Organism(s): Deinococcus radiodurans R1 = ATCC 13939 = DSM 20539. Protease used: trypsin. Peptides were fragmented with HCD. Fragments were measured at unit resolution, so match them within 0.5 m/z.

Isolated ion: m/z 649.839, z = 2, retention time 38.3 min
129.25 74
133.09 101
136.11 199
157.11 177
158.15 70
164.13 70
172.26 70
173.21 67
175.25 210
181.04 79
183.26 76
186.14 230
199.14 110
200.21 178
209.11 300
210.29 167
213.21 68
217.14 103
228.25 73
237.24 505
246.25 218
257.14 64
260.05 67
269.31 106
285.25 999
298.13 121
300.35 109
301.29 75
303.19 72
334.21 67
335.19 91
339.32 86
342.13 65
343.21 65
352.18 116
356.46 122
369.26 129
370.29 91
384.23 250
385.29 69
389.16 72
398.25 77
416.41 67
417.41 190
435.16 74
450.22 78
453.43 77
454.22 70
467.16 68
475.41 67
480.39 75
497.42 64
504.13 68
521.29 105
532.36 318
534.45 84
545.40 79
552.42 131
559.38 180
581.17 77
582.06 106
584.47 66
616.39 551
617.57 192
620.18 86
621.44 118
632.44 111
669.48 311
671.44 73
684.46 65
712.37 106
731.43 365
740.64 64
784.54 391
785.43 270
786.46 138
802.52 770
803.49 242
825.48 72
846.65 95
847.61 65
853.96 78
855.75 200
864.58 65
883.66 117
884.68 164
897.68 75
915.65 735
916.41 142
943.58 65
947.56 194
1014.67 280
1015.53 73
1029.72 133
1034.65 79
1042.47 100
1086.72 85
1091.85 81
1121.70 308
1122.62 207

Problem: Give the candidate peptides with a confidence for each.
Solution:
* VGQVIADGPASER	confident

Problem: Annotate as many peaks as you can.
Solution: 175.25: y1, 559.38: y5, 616.39: y6, 731.43: y7, 802.52: y8, 915.65: y9, 1014.67: y10, 157.11: b2, 285.25: b3, 384.23: b4, 497.42: b5, 480.39: b5-NH3, 129.25: a2, 385.29: b4 isotope, 617.57: y6 isotope, 803.49: y8 isotope, 1015.53: y10 isotope

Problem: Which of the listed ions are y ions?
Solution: y1, y5, y6, y7, y8, y9 and y10.

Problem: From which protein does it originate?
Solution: DNA-directed RNA polymerase subunit beta (rpoB, Q9RVV9), residues 690 to 702.

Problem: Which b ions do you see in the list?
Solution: b2, b3, b4 and b5.